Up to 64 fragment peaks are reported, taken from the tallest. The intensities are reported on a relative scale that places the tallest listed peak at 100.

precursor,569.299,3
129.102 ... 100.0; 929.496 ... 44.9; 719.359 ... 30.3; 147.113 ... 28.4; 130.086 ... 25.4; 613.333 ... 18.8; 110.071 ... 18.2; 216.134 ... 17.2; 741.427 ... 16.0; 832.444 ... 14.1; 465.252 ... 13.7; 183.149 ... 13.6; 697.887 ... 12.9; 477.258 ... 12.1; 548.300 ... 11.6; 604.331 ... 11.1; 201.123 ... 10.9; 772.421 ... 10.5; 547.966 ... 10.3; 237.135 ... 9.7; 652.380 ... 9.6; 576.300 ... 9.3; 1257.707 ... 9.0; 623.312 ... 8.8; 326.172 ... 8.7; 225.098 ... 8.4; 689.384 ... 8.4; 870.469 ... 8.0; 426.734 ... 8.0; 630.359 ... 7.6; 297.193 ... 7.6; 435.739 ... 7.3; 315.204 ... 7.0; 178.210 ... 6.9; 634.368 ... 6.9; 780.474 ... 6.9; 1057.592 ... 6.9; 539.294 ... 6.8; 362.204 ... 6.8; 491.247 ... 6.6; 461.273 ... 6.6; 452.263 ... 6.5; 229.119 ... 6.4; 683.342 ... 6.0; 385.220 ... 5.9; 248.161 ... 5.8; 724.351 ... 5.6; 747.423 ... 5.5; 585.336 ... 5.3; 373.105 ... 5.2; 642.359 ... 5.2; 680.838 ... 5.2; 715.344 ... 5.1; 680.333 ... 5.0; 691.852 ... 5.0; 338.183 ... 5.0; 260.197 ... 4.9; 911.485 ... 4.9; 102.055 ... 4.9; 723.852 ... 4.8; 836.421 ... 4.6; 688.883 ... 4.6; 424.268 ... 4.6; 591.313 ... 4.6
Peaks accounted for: 147.11 [y(1)+ +K] | 260.20 [y(2)+ +L] | 461.27 [y(4)+ +NS] | 576.30 [y(5)+ +D] | 689.38 [y(6)+ +L] | 836.42 [y(7)+ +M[+15.9949]] | 229.12 [b(2)+ +VE] | 385.22 [b(3)+ +R] | 613.33 [b(5)+ +VE] | 741.43 [b(6)+ +K] | 870.47 [b(7)+ +E] | 435.74 [b(7)++] | 623.31 [b(10)++ +M[+15.9949]LD] | 680.33 [b(11)++ +N] | 723.85 [b(12)++ +S] | 129.10 [y(1)-H2O+] | 130.09 [y(1)-NH3+] | 772.42 [y(7)-CH4SO+] | 426.73 [b(7)-H2O++] | 201.12 [a(2)+] | 585.34 [a(5)+] | 547.97 [precursor-CH4SO+++] | 102.06 [imm. E] | 548.30 [precursor-CH4SO+++ iso1] | 680.84 [b(11)++ iso1] | 724.35 [b(12)++ iso1]
Likeliest peptide: VERVEKEM[+15.9949]LDNSLK (99%)
Theoretical neutral mass: 1704.8716 Da
Matched intensity: 48%
Bonds covered: 11 of 13
Observed mass: 1704.875 Da

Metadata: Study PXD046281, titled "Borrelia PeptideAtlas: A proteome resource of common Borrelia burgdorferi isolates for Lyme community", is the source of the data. Sample organism: Borreliella burgdorferi. Experimental condition: run type: fraction series; strain: B31-5A4; extract: total proteome, high pH reversed-phase fractionation; fraction: fraction 12.